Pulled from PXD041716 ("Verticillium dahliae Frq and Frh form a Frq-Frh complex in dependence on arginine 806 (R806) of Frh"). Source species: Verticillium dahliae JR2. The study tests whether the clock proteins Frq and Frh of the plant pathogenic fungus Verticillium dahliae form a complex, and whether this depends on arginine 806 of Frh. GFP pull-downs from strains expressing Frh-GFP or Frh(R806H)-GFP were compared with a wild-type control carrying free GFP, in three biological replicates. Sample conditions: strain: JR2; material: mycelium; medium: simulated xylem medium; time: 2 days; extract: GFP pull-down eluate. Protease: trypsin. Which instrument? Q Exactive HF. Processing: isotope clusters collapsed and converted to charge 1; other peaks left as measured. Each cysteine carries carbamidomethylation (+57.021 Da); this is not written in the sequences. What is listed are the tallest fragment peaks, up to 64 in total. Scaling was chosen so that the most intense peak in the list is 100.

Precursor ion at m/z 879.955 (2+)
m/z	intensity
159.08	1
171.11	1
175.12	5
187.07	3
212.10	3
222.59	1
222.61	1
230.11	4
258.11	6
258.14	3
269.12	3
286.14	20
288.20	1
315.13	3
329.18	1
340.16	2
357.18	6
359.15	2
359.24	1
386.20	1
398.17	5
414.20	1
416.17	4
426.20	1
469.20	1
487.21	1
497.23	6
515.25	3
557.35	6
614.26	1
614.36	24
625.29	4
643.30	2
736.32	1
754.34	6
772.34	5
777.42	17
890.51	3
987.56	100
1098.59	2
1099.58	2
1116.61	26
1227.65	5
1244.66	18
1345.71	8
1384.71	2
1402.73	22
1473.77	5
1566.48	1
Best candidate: ADVAGTQEPIYGPTAIR (99%)
Elemental formula: C77H123N21O26
Calculated monoisotopic mass: 1757.8948 Da
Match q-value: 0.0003
Measured neutral mass: 1757.895 Da
Stretches of unproven order: A1-D2, P13-T14
Annotation: 159.08 [a2], 171.11 [VA internal], 175.12 [y1], 187.07 [b2], 212.10 [TQ-H2O internal], 230.11 [TQ internal], 258.11 [QE internal], 258.14 [a3], 286.14 [b3], 288.20 [y2], 329.18 [a4], 357.18 [b4], 359.15 [TQE internal], 359.24 [y3], 386.20 [a5], 414.20 [b5], 416.17 [GTQE internal], 497.23 [b6-H2O], 515.25 [b6], 557.35 [y5], 614.36 [y6], 625.29 [b7-H2O], 643.30 [b7], 754.34 [b8-H2O], 772.34 [b8], 777.42 [y7], 890.51 [y8], 987.56 [y9], 1098.59 [y10-H2O], 1099.58 [y10-NH3], 1116.61 [y10], 1227.65 [y11-NH3], 1244.66 [y11], 1345.71 [y12], 1384.71 [y13-H2O], 1402.73 [y13], 1473.77 [y14]